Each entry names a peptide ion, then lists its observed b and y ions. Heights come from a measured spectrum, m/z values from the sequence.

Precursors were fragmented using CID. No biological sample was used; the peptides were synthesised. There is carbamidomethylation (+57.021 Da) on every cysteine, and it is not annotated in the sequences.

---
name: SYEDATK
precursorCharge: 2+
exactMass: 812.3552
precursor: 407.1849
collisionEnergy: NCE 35
mz_array: [147.113, 248.160, 251.103, 319.198, 363.669, 380.145, 434.225, 495.172, 563.267, 667.257, 726.330]
intensity_array: [1, 2, 43, 4, 5, 4, 13, 2, 100, 1, 4]
annotation: ["y1", "y2", "b2", "y3", "y6^2", "b3", "y4", "b4", "y5", "b6", "y6"]

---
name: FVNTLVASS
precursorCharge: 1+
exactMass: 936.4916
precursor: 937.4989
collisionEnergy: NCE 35
mz_array: [361.187, 462.235, 476.271, 575.319, 577.319, 674.387, 691.362, 745.424, 790.430, 832.456]
intensity_array: [2, 2, 4, 37, 4, 81, 4, 75, 4, 100]
annotation: ["b3", "b4", "y5", "b5", "y6", "b6", "y7", "b7", "y8", "b8"]

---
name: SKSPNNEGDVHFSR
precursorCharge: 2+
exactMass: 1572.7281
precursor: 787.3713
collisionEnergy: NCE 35
mz_array: [262.151, 303.166, 409.219, 473.723, 530.744, 546.278, 628.305, 636.292, 645.347, 679.808, 700.315, 743.855, 757.348, 760.374, 814.369, 817.395, 929.396, 946.438, 1028.464, 1060.481, 1165.523, 1174.524, 1271.576, 1312.592, 1358.608, 1399.624]
intensity_array: [1, 12, 16, 1, 5, 52, 13, 95, 83, 100, 3, 32, 10, 18, 3, 48, 66, 12, 17, 6, 8, 8, 56, 6, 25, 5]
annotation: ["y2", "b3", "y3", "y8^2", "y9^2", "y4", "b6", "y11^2", "y5", "y12^2", "b13^2", "y13^2", "b7", "y6", "b8", "y7", "b9", "y8", "b10", "y9", "b11", "y10", "y11", "b12", "y12", "b13"]

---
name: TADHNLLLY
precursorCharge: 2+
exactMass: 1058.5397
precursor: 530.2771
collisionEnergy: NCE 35
mz_array: [182.081, 213.093, 295.165, 383.198, 408.249, 439.740, 479.753, 521.333, 539.221, 652.305, 765.389, 772.435, 878.473, 887.462]
intensity_array: [35, 1, 44, 4, 11, 65, 2, 40, 4, 12, 73, 1, 100, 2]
annotation: ["y1", "b4^2", "y2", "b7^2", "y3", "b8^2", "y8^2", "y4", "b5", "b6", "b7", "y6", "b8", "y7"]

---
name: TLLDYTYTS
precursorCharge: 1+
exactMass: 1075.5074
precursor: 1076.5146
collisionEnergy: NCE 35
mz_array: [443.250, 606.313, 634.272, 707.361, 749.299, 862.383, 870.424, 971.472]
intensity_array: [12, 41, 12, 55, 12, 19, 98, 100]
annotation: ["b4", "b5", "y5", "b6", "y6", "y7", "b7", "b8"]

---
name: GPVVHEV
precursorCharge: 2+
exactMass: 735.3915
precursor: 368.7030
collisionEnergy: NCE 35
mz_array: [118.086, 155.081, 247.129, 254.150, 291.666, 310.164, 340.192, 353.218, 384.188, 483.256, 490.277, 582.325, 619.320]
intensity_array: [2, 45, 2, 33, 16, 12, 33, 15, 25, 100, 9, 93, 7]
annotation: ["y1", "b2", "y2", "b3", "y5^2", "b6^2", "y6^2", "b4", "y3", "y4", "b5", "y5", "b6"]